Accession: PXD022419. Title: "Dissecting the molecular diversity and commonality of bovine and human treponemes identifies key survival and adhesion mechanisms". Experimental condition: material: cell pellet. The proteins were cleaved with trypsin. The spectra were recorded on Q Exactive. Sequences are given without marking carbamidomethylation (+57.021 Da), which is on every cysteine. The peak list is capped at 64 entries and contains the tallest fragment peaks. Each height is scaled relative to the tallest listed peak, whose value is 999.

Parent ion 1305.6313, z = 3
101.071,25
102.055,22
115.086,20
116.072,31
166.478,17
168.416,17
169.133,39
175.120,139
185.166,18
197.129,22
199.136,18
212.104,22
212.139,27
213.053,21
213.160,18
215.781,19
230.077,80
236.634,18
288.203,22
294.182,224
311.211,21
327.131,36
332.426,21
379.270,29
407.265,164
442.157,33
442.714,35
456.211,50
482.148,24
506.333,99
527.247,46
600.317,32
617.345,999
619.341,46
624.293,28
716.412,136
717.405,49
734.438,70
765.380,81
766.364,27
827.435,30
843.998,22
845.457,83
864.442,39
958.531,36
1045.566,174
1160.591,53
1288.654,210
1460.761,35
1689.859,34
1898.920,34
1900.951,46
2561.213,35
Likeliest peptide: DNEPPVIVLDYPTEQAFSPNDDGIQDSLEVPMTIR
Assignment confidence: probable
Could also be: none close
PTMs: none
Calculated monoisotopic mass: 3913.8568 Da
Bonds covered: 12 of 34
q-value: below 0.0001
Measured neutral mass: 3913.872 Da
Order not shown by the fragments: D1-N2, E3-I7, L9-I24, P31-T33
Ion assignments:
101.071,25 = imm. Q
102.055,22 = imm. E
115.086,20 = n/a
116.072,31 = n/a
166.478,17 = n/a
168.416,17 = n/a
169.133,39 = int PV-CO
175.120,139 = y1
185.166,18 = int VI-CO
197.129,22 = int PV
199.136,18 = n/a
212.104,22 = int PN
212.139,27 = n/a
213.053,21 = b2-NH3
213.160,18 = int VI
215.781,19 = n/a
230.077,80 = b2
236.634,18 = n/a
288.203,22 = y2
294.182,224 = int PPV
311.211,21 = n/a
327.131,36 = int PND
332.426,21 = n/a
379.270,29 = n/a
407.265,164 = int PPVI
442.157,33 = int PNDD
442.714,35 = n/a
456.211,50 = int PTEQ
482.148,24 = n/a
506.333,99 = int PPVIV
527.247,46 = int PTEQA
600.317,32 = y5-NH3
617.345,999 = y5
619.341,46 = n/a
624.293,28 = n/a
716.412,136 = y6
717.405,49 = n/a
734.438,70 = n/a
765.380,81 = b7
766.364,27 = n/a
827.435,30 = y7-H2O
843.998,22 = n/a
845.457,83 = y7
864.442,39 = b8
958.531,36 = y8
1045.566,174 = y9
1160.591,53 = y10
1288.654,210 = y11
1460.761,35 = n/a
1689.859,34 = n/a
1898.920,34 = n/a
1900.951,46 = n/a
2561.213,35 = n/a